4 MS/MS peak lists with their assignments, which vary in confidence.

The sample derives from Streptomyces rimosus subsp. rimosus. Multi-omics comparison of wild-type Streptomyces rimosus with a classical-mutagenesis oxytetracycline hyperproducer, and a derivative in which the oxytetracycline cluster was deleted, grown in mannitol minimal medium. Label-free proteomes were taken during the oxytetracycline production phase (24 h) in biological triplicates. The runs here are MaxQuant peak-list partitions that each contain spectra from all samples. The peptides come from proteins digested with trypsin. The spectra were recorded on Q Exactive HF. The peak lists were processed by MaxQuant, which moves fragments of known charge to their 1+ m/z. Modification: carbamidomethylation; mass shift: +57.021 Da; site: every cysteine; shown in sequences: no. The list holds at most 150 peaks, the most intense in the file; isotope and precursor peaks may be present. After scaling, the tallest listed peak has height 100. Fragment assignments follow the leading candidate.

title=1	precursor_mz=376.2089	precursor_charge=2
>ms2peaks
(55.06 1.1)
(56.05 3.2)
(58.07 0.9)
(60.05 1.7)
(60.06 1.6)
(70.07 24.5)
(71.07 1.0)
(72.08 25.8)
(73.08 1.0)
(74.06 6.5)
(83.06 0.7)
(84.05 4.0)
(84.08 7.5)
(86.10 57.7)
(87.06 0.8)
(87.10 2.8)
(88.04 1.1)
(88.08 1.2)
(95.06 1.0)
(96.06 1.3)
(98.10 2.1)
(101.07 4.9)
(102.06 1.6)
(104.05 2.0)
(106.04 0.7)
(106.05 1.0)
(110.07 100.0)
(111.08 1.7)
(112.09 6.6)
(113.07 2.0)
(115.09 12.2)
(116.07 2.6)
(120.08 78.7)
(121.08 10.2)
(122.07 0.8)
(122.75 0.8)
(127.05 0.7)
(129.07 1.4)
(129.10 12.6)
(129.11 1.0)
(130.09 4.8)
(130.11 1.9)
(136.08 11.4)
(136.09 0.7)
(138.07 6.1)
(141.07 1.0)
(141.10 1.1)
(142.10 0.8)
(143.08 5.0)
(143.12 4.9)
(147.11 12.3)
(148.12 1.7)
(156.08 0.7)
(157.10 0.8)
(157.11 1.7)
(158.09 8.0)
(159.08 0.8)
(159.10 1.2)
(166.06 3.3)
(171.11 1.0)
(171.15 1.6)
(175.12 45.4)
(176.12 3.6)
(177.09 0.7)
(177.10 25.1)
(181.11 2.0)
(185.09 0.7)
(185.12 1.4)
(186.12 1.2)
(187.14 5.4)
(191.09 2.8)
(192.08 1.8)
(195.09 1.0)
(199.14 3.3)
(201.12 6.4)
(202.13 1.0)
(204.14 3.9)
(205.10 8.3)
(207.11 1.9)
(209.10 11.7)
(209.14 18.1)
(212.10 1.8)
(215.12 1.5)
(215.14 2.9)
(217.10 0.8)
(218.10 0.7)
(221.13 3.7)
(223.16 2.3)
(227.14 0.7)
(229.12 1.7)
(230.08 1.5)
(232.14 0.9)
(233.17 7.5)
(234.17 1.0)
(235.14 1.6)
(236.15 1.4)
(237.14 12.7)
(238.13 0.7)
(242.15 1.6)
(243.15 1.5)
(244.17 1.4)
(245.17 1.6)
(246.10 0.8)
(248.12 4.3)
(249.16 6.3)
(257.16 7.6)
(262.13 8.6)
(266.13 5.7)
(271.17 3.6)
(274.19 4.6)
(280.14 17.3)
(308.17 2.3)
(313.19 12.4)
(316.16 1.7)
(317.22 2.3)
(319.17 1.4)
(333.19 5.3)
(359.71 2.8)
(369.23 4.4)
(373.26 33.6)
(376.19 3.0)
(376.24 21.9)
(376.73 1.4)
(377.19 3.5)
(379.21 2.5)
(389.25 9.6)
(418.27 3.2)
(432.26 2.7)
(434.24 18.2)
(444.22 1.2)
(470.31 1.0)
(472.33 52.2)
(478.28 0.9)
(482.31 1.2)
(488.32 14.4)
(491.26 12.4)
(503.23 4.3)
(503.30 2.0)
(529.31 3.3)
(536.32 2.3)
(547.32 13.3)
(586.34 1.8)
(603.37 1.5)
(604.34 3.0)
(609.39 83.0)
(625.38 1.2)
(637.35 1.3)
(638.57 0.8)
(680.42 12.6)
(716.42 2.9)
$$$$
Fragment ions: 74.06 [immonium T], 86.10 [immonium L/I], 87.10 [immonium L/I 13C], 112.09 [immonium R-NH3], 120.08 [immonium F], 121.08 [immonium F 13C], 129.11 [immonium R], 157.11 [y1-H2O], 158.09 [y1-NH3], 159.10 [y1-NH3 13C], 175.12 [y1], 176.12 [y1 13C], 177.10 [a2], 205.10 [b2], 215.12 [y2-NH3], 232.14 [y2], 316.16 [y3-NH3], 333.19 [y3], 434.24 [y4], 529.31 [y5-H2O], 547.32 [y5]
Top hit: GFLTTGR
P(correct): 0.50
Next best: none close

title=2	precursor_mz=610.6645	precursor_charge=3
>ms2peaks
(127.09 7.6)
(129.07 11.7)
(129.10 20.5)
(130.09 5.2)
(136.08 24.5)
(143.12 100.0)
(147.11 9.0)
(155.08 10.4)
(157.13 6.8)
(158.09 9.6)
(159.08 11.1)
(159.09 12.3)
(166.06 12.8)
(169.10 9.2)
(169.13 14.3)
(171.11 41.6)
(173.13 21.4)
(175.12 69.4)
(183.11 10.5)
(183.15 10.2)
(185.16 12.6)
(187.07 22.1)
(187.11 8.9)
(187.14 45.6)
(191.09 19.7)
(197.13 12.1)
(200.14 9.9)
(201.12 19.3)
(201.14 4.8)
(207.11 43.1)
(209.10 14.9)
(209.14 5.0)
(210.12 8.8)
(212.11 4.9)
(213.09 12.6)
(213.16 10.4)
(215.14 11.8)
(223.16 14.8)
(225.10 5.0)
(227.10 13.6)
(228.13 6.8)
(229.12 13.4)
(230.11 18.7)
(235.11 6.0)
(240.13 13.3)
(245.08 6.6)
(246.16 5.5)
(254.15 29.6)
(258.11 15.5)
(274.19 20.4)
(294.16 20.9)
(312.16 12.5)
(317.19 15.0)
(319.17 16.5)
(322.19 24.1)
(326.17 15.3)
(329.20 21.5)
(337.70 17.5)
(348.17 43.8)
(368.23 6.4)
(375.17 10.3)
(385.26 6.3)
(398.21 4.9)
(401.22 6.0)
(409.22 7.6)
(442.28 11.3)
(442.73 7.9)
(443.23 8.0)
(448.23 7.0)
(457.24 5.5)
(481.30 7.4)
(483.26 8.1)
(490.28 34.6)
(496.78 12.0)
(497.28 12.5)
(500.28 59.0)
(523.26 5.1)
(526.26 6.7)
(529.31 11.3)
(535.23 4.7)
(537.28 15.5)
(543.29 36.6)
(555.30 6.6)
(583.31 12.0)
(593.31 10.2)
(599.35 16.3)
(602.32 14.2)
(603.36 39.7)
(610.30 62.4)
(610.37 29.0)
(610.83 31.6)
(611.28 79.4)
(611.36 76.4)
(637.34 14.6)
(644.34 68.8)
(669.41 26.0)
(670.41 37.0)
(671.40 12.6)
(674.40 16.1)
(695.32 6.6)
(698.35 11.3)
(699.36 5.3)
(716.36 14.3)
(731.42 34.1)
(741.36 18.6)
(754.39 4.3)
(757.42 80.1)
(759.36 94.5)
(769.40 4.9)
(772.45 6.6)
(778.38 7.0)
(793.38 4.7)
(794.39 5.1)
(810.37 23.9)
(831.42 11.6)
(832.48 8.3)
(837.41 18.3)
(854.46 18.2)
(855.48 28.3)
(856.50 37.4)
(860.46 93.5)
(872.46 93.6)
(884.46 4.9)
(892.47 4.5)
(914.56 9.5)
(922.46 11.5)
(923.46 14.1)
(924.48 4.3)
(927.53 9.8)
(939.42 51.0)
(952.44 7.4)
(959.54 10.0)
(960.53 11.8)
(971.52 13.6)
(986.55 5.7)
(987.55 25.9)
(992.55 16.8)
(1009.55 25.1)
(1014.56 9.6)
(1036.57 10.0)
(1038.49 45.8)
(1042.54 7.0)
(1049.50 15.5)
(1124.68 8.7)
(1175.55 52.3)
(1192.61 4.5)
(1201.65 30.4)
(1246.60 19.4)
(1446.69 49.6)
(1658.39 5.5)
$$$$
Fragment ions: none made
Top hit: none found

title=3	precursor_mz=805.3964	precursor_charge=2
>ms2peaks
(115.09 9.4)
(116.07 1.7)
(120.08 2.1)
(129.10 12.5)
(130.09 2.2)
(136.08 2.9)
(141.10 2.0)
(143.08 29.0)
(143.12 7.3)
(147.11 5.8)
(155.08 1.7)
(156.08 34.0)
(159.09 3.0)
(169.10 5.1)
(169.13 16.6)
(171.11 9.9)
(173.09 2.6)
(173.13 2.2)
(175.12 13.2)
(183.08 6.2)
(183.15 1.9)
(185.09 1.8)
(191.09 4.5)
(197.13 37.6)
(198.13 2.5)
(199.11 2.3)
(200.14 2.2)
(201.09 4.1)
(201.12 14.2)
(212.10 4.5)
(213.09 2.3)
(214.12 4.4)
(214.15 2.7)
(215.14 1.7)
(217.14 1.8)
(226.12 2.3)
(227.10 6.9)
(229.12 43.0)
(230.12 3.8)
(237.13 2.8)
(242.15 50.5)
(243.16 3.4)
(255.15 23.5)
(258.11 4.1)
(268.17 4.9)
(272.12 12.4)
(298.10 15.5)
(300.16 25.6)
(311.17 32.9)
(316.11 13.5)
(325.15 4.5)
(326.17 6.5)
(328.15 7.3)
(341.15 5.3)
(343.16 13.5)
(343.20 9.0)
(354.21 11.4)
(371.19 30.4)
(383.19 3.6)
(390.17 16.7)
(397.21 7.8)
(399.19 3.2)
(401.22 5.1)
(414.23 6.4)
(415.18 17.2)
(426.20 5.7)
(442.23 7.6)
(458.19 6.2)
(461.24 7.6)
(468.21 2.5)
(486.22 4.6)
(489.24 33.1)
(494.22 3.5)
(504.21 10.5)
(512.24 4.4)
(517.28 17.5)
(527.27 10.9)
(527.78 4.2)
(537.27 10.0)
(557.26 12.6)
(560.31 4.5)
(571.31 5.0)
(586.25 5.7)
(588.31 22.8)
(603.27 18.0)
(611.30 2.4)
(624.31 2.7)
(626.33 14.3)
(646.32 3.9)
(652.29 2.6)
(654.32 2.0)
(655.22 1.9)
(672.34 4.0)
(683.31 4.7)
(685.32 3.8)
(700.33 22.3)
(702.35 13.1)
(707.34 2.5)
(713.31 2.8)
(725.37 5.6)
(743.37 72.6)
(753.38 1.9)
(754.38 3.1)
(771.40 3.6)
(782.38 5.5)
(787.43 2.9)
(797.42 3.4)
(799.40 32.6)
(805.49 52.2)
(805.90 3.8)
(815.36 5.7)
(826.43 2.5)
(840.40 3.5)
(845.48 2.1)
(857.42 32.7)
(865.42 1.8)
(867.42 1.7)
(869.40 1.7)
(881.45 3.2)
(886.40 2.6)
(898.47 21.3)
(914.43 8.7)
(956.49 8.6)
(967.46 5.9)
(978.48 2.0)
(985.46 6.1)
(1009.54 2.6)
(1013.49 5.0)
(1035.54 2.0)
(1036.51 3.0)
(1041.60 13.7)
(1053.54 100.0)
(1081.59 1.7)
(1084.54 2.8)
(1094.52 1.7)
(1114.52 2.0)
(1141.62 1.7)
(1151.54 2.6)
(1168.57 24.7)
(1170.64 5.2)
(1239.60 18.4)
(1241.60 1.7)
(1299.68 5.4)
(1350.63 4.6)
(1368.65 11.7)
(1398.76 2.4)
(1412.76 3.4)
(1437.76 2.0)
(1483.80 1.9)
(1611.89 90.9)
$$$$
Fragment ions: none made
Top hit: unknown

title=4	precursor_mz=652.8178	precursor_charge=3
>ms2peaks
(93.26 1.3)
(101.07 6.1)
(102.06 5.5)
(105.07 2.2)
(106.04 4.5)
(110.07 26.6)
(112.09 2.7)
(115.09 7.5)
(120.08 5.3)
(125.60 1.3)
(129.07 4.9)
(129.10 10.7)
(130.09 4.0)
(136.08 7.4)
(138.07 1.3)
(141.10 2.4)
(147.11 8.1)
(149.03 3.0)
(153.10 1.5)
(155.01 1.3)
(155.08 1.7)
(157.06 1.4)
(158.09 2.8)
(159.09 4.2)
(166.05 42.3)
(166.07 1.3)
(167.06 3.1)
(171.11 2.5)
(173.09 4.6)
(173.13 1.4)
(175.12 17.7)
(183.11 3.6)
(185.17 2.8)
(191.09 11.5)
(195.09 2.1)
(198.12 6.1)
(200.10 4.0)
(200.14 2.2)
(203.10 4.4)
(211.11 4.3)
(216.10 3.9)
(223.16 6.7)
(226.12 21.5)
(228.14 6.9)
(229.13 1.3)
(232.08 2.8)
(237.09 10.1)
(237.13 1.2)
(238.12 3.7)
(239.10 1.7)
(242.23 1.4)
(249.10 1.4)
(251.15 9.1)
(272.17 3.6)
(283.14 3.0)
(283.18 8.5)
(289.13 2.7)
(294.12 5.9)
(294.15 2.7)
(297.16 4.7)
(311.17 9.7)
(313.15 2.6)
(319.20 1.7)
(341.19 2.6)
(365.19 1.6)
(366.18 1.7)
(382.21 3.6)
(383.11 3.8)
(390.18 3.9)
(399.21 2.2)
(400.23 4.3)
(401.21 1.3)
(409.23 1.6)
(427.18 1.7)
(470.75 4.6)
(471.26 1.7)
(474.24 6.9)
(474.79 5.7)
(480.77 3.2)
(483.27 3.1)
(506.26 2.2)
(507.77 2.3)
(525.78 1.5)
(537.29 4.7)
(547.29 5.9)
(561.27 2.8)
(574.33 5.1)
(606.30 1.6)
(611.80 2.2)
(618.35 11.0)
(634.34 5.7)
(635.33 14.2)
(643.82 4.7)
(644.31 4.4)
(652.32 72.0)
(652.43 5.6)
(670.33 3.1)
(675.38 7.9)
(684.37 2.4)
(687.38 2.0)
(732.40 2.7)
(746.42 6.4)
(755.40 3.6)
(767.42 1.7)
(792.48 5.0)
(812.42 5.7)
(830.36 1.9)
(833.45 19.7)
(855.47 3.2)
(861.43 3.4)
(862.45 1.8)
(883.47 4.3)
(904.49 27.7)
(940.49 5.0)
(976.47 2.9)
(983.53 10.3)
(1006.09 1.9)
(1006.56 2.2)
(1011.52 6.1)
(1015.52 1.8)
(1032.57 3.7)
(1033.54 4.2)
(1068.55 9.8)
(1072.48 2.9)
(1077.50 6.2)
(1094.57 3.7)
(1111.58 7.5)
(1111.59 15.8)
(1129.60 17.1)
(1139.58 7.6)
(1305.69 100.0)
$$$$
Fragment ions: none made
Top hit: unknown